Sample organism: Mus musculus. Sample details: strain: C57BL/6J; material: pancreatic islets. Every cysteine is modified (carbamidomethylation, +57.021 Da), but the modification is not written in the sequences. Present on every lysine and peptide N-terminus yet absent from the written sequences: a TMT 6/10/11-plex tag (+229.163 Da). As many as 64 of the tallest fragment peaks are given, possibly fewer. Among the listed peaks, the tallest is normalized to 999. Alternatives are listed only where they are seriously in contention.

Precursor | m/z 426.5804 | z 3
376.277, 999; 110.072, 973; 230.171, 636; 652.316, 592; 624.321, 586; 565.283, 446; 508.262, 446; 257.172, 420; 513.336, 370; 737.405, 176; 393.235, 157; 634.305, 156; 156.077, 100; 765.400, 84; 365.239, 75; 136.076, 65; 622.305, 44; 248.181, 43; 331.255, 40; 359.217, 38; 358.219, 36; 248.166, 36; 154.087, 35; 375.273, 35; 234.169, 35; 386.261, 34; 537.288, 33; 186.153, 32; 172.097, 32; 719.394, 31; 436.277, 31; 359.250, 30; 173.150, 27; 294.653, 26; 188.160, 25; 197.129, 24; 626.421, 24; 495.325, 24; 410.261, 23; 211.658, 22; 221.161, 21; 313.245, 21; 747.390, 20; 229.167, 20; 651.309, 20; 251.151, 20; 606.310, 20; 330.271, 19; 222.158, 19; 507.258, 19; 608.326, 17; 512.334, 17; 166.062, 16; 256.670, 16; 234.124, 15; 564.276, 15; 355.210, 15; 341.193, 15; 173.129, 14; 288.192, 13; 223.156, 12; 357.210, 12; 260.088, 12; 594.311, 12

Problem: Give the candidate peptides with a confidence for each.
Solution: YN[+0.9840]GSLHK (99%)

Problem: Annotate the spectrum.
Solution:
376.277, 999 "y1"; 110.072, 973 "imm. H"; 230.171, 636 "whole tag"; 652.316, 592 "b4"; 624.321, 586 "a4"; 565.283, 446 "b3"; 508.262, 446 "b2"; 257.172, 420 "y2++"; 513.336, 370 "y2"; 737.405, 176 "a5"; 393.235, 157 "b1"; 634.305, 156 "b4-H2O"; 156.077, 100 "?"; 765.400, 84 "b5"; 365.239, 75 "a1"; 136.076, 65 "imm. Y"; 622.305, 44 "?"; 248.181, 43 "?"; 331.255, 40 "?"; 359.217, 38 "?"; 358.219, 36 "?"; 248.166, 36 "?"; 154.087, 35 "?"; 375.273, 35 "?"; 234.169, 35 "?"; 386.261, 34 "?"; 537.288, 33 "a3"; 186.153, 32 "?"; 172.097, 32 "?"; 719.394, 31 "?"; 436.277, 31 "?"; 359.250, 30 "y1-NH3"; 173.150, 27 "?"; 294.653, 26 "?"; 188.160, 25 "?"; 197.129, 24 "?"; 626.421, 24 "y3"; 495.325, 24 "y2-H2O"; 410.261, 23 "?"; 211.658, 22 "?"; 221.161, 21 "?"; 313.245, 21 "?"; 747.390, 20 "b5-H2O"; 229.167, 20 "?"; 651.309, 20 "?"; 251.151, 20 "internal-LH"; 606.310, 20 "?"; 330.271, 19 "?"; 222.158, 19 "?"; 507.258, 19 "?"; 608.326, 17 "?"; 512.334, 17 "?"; 166.062, 16 "?"; 256.670, 16 "?"; 234.124, 15 "?"; 564.276, 15 "?"; 355.210, 15 "?"; 341.193, 15 "?"; 173.129, 14 "?"; 288.192, 13 "?"; 223.156, 12 "internal-LH-CO"; 357.210, 12 "?"; 260.088, 12 "internal-N[+0.9840]GS"; 594.311, 12 "?"

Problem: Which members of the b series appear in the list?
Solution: b1, b2, b3, b4 and b5.

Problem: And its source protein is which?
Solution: Angiotensin-converting enzyme 2 (Ace2, Q8R0I0), residues 535 to 541.